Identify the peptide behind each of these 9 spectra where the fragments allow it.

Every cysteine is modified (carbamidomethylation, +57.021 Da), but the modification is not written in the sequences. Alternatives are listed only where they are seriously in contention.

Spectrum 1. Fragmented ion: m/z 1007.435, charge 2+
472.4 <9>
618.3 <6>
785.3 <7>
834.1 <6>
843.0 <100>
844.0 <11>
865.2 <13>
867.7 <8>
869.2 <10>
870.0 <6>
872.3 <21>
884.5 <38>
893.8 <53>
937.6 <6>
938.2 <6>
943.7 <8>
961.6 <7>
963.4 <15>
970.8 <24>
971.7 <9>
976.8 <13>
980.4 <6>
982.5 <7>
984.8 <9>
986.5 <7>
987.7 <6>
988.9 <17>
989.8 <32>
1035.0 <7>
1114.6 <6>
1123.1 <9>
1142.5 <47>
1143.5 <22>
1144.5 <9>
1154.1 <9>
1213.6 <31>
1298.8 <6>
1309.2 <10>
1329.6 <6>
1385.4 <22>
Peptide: LDTPSDGDAPFMMEGMTAK
Chance of being right: 90%
Also possible: none
Modified residues: none
Identified fragments: y16++ (843.0); y17++ (893.8); y10 (1142.5); y17-H2O++ (884.5); y11 (1213.6); y10 isotope (1143.5); y13 (1385.4); b9 (872.3); y15-H2O++ (785.3); y6-H2O (618.3); y16-H2O++ (834.1)

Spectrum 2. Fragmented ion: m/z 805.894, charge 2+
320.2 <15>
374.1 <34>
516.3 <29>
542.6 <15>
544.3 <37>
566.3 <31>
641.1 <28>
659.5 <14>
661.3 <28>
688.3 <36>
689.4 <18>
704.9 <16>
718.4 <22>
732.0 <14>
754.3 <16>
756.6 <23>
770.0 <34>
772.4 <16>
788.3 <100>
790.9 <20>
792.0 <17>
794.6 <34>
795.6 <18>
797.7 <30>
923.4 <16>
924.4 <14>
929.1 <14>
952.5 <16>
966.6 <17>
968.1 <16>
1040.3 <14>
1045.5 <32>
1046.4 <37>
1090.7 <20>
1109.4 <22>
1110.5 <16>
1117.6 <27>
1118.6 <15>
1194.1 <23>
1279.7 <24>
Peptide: MAEYADELWELLK
Chance of being right: 90%
Also possible: none
Modified residues: none
Identified fragments: y5 (688.3); y8 (1045.5); b5 (566.3); y10 (1279.7); b9 (1109.4); y5 isotope (689.4); y11++ (704.9); b8 (923.4); b9 isotope (1110.5)

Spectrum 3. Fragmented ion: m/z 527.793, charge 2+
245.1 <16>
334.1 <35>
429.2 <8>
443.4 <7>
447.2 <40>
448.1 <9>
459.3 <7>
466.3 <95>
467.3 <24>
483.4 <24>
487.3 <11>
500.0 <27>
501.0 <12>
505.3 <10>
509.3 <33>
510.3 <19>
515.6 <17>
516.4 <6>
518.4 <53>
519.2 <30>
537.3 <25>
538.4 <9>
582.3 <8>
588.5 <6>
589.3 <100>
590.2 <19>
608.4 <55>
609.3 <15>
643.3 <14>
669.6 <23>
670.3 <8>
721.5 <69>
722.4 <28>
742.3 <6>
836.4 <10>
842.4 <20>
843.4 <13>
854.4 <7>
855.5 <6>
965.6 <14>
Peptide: VLPGVAALDEA
Chance of being right: 99%
Also possible: none
Modified residues: none
Identified fragments: y6 (589.3); b5 (466.3); b8 (721.5); b7 (608.4); y5 (518.4); y4 (447.2); y3 (334.1); b8 isotope (722.4); b6 (537.3); b5 isotope (467.3); y9 (842.4); y6 isotope (590.2); b7 isotope (609.3); b10 (965.6); y9 isotope (843.4); b9 (836.4); y4 isotope (448.1); b6 isotope (538.4); y4-H2O (429.2)

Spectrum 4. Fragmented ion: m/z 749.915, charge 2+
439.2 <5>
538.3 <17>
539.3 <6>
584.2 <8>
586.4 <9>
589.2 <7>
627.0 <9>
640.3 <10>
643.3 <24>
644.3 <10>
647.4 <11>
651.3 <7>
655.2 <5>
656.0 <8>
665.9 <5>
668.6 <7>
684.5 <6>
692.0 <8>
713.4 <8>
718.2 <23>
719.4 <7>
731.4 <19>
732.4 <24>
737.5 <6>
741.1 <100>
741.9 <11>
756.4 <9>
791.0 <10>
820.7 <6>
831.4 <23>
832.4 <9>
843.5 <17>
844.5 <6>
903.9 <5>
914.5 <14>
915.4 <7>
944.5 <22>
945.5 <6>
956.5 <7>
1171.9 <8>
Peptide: QQAQVILADGQLSK
Chance of being right: 90%
Also possible: none
Modified residues: none
Identified fragments: p-H2O++ (741.1); y7 (718.2); y8 (831.4); y9 (944.5); b5-NH3 (538.3); y6 (647.4); a6 (640.3); y11++ (586.4); y8 isotope (832.4); b6-NH3 (651.3); y7 isotope (719.4); b5-NH3 isotope (539.3); y9 isotope (945.5); b4-NH3 (439.2)

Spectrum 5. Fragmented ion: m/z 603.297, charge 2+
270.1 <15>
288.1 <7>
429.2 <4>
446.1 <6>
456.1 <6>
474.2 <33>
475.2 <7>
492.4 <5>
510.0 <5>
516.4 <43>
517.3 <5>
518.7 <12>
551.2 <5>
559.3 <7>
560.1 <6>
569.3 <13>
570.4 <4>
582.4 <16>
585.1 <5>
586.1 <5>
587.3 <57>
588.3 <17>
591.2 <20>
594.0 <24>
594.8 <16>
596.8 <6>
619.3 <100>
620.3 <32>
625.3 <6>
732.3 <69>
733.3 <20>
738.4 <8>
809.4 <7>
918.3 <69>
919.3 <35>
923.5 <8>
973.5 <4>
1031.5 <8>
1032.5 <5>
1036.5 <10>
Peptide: SSLWIPEMDK
Chance of being right: 99%
Also possible: none
Modified residues: none
Identified fragments: y5 (619.3); y7 (918.3); y6 (732.3); b5 (587.3); y8++ (516.4); y7 isotope (919.3); b4 (474.2); y5 isotope (620.3); y6 isotope (733.3); b5 isotope (588.3); b3-H2O (270.1); b5-H2O (569.3); b4 isotope (475.2); b3 (288.1); a5 (559.3); a4 (446.1); b4-H2O (456.1); b5-H2O isotope (570.4)

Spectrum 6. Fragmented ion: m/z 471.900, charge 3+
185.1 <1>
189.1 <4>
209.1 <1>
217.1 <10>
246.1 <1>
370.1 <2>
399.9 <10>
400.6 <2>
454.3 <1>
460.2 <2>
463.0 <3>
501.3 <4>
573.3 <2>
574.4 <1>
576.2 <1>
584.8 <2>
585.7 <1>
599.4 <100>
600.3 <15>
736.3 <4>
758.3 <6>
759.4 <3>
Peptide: SEPVPEKNDGDVK
Chance of being right: 90%
Also possible: none
Modified residues: none
Identified fragments: y11++ (599.4); b2 (217.1); y11+++ (399.9); y7-NH3 (758.3); y9++ (501.3); a2 (189.1); y7-NH3 isotope (759.4); b11++ (584.8)

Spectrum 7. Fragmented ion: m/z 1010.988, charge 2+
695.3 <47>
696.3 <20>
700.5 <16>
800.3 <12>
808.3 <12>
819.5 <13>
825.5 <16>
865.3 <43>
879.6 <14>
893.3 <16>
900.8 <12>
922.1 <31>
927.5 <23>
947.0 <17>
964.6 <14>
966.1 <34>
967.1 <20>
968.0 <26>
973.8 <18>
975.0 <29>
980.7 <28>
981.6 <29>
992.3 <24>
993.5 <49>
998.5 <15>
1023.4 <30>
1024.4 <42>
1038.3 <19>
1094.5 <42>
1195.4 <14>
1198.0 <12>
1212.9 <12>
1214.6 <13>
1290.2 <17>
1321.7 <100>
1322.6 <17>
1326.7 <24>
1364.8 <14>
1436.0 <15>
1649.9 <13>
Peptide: GENASQINLAGTGIGSFNDR
Chance of being right: 90%
Also possible: none
Modified residues: none
Identified fragments: y13 (1321.7); y6 (695.3); y8 (865.3); y11 (1094.5); y9 (966.1); y10 (1023.4); b10-NH3 (981.6); b14 (1326.7); b9 (927.5); y6 isotope (696.3); y9 isotope (967.1); b11-NH3 (1038.3); y13 isotope (1322.6); b7 (700.5); y16++ (825.5); b10 (998.5); b13-H2O (1195.4); y16 (1649.9); y7 (808.3)

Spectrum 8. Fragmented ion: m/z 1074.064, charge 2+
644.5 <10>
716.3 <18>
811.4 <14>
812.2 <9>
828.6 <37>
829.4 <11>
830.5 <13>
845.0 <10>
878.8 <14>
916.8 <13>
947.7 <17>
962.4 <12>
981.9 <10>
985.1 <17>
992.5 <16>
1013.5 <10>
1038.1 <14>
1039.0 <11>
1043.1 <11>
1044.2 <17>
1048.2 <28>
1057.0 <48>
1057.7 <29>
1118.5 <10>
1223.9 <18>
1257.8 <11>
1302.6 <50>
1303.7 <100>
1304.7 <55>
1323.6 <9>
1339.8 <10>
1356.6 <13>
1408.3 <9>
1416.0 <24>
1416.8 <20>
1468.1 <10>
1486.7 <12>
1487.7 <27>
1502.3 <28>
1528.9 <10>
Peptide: NTFANLALPLFSMAEPVSPK
Chance of being right: 60%
Also possible: none
Identified fragments: y12 (1302.6); b8-NH3 (828.6); y14 (1486.7); b8-NH3 isotope (829.4)

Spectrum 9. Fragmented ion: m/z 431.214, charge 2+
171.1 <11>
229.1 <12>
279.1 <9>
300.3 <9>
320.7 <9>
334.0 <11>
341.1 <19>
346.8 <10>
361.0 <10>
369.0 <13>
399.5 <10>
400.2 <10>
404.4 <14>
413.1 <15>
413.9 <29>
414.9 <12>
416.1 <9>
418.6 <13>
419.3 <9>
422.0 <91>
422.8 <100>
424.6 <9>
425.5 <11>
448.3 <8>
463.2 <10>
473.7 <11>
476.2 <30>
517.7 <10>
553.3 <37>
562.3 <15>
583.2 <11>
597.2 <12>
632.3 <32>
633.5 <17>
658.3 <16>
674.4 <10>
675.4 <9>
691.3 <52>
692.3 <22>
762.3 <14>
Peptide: VAENWSR
Chance of being right: 95%
Also possible: none
Modified residues: none
Identified fragments: p-H2O++ (422.0); y5 (691.3); y5 isotope (692.3); y4 (562.3); y6 (762.3); b2 (171.1); b5-NH3 (583.2); y3 (448.3)

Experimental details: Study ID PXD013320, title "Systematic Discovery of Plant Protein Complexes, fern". The sample was taken from Ceratopteris richardii. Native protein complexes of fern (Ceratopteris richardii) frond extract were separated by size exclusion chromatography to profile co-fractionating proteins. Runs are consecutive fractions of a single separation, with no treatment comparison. Digest: trypsin. Instrument = Orbitrap Fusion. Fragments were measured at unit resolution, so match them within 0.5 m/z.